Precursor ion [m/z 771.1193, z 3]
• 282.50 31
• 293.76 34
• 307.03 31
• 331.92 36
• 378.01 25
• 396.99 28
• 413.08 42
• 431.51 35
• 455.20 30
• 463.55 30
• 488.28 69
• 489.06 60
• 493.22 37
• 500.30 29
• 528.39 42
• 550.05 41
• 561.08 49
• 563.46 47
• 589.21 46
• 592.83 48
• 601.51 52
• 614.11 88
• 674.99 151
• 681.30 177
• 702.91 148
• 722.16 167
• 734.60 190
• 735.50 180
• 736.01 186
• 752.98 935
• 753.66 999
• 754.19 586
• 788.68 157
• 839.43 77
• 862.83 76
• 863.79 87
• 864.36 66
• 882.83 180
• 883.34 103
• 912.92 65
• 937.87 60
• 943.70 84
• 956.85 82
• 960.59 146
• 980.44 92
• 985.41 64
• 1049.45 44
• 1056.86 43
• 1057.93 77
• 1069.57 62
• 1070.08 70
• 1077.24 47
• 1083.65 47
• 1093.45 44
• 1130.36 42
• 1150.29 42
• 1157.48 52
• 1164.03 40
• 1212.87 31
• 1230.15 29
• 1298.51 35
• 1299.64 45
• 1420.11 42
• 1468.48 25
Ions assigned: 488.28 (y4), 1083.65 (y9), 956.85 (y18^2+), 788.68 (b16^2+)
Peptide: VVLSGLVFTAIGASFLFTLLSR 90%
PTMs: none; Molecular formula: C111H179N25O28; Matched intensity: 5%; Backbone bonds with an ion: 4 of 21; Order not shown by the fragments: V1-S4, G5-A13, S14-L16, F17-T18, L19-R22

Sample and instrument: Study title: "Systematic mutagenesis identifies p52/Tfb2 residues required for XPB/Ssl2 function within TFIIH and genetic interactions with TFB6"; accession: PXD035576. The biological source of the sample is Saccharomyces cerevisiae. The digestion used trypsin. Note that the instrument was Orbitrap Eclipse. The fragment scans are low resolution (about ±0.5 m/z).